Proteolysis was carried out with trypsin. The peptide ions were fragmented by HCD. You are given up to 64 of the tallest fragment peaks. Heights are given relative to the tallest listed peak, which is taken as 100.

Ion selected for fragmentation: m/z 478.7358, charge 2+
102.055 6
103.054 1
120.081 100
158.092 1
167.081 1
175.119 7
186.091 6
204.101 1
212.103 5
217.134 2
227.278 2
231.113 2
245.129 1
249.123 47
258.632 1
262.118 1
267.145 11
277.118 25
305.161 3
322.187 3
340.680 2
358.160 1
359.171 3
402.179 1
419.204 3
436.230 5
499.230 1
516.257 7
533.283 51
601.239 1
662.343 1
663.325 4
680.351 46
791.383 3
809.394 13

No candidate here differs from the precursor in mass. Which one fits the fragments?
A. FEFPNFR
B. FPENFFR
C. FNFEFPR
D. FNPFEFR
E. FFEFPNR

Final answer: A, FEFPNFR. The number of matched b and y ions is 9 for A, 4 for B, 3 for C, 5 for D and 4 for E.

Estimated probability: 0.99
Peak assignments:
| m/z | ion |
|---|---|
| 175.119 | y1 +R |
| 322.187 | y2 +F |
| 436.230 | y3 +N |
| 533.283 | y4 +P |
| 267.145 | y4(2+) |
| 680.351 | y5 +F |
| 340.680 | y5(2+) |
| 809.394 | y6 +E |
| 277.118 | b2 +FE |
| 158.092 | y1-NH3 |
| 305.161 | y2-NH3 |
| 419.204 | y3-NH3 |
| 516.257 | y4-NH3 |
| 258.632 | y4-NH3(2+) |
| 663.325 | y5-NH3 |
| 791.383 | y6-H2O |
| 249.123 | a2 |
| 212.103 | int PN |
| 217.134 | int FP-CO |
| 245.129 | int FP |
| 262.118 | int NF |
| 359.171 | int FPN |
| 102.055 | immonium E |
| 120.081 | immonium F |